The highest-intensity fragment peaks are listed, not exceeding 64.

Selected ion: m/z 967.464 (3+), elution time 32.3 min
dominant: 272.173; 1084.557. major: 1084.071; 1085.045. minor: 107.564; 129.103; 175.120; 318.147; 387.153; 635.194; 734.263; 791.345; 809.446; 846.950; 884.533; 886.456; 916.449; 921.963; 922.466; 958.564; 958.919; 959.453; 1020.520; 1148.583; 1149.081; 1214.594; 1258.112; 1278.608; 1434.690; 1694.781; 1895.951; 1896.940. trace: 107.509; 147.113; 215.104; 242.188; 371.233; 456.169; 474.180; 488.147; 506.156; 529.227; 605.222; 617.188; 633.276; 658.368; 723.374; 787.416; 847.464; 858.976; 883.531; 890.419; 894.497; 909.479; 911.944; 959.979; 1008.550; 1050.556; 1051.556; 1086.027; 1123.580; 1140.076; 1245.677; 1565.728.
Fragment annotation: 175.120 is y1 +R; 272.173 is y2 +P; 886.456 is y7; 921.963 is y16++; 1084.071 is y19++ +PNI; 1148.583 is y20++ +E; 215.104 is b2 +VD; 387.153 is b4 +GD; 474.180 is b5 +S; 605.222 is b6 +M; 734.263 is b7 +E; 1140.076 is y20-NH3++; 456.169 is b5-H2O; 922.466 is y16++ iso1; 1149.081 is y20++ iso1
Leading candidate: VDGDSMEPNIMNGDVVLIDQSQRDPR
Estimated confidence: highly likely, 90%
Alternative assignments: n/a
Modified residues: none; Intensity explained: 34%; From protein: Peptidase, S24 family (DVU_2686, Q728B8); Position in protein: 172-197; Precursor neutral mass: 2899.370 Da; Stretches of unproven order: V1-D2, G3-D4, P8-I10, M11-D19, Q20-D24

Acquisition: Organisms in this study: Nitratidesulfovibrio vulgaris str. Hildenborough and Methanococcus maripaludis S2. Sample details: material: whole cells; medium: CCMA medium, anaerobic, 37 °C; time: stationary phase. Peptides were produced with trypsin as the protease. Instrument: Orbitrap Exploris 480, HCD.